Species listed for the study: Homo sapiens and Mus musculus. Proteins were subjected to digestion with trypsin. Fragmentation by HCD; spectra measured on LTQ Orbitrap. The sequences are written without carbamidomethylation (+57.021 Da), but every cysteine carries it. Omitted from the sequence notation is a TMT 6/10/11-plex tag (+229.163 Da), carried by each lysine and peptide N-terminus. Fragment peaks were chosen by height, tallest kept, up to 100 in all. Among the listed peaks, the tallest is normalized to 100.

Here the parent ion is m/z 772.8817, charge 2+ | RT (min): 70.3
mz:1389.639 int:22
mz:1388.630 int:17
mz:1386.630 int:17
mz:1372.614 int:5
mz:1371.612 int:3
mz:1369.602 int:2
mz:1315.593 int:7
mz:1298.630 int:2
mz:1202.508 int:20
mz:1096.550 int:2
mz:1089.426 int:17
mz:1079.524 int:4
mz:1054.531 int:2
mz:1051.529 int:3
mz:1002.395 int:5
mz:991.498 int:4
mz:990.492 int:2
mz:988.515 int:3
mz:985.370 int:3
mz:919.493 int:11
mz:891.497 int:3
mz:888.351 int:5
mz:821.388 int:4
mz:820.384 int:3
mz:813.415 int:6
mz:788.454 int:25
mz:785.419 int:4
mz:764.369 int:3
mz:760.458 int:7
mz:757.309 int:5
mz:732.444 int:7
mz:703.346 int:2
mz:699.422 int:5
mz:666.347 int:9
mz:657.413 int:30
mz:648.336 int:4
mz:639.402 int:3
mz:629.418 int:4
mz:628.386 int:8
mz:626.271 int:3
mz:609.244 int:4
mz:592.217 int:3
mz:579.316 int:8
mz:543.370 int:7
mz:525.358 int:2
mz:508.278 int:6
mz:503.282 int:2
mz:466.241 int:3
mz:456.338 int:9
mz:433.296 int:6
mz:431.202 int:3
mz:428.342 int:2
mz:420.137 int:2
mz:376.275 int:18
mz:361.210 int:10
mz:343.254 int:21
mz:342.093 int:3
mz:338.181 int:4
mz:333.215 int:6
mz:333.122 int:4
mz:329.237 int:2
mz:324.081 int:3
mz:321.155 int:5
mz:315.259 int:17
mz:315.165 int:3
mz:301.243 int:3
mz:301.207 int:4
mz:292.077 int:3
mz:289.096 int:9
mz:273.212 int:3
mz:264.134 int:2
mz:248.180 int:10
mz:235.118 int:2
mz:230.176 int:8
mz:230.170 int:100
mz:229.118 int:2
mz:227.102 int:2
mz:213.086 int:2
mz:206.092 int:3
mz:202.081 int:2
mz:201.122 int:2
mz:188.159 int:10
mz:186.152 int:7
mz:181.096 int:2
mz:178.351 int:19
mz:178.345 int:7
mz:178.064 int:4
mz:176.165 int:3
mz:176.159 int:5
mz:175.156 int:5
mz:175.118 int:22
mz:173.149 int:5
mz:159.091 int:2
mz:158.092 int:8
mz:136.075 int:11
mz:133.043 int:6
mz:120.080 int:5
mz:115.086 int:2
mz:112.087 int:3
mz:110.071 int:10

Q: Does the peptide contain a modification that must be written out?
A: No, nothing to report.

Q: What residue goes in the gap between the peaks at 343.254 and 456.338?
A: The gap is 113.084, which matches leucine or isoleucine (L/I), residue mass 113.084.

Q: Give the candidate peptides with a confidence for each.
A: LLSNMMCQYR
Reliability: firm

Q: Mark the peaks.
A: y(1) +R at 175.118 | y(2) +Y at 338.181 | y(3) +Q at 466.241 | y(4) +C at 626.271 | y(5) +M at 757.309 | y(6) +M at 888.351 | y(7) +N at 1002.395 | y(8) +S at 1089.426 | y(9) +L at 1202.508 | b(1) +L at 343.254 | b(2) +L at 456.338 | b(3) +S at 543.370 | b(4) +N at 657.413 | b(5) +M at 788.454 | b(6) +M at 919.493 | b(7) +C at 1079.524 | y(1)-NH3 at 158.092 | y(2)-NH3 at 321.155 | y(4)-NH3 at 609.244 | y(7)-NH3 at 985.370 | b(3)-H2O at 525.358 | b(4)-H2O at 639.402 | a(1) at 315.259 | a(2) at 428.342 | a(4) at 629.418 | a(5) at 760.458 | a(6) at 891.497 | a(7) at 1051.529 | parent-NH3++ at 764.369 | int. LSN at 315.165 | int. SNM at 333.122 | int. MCQ at 420.137 | imm. R-NH3 at 112.087 | imm. C(cam) at 133.043 | imm. Y at 136.075 | cleaved tag at 230.170

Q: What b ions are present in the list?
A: b1, b2, b3, b4, b5, b6 and b7.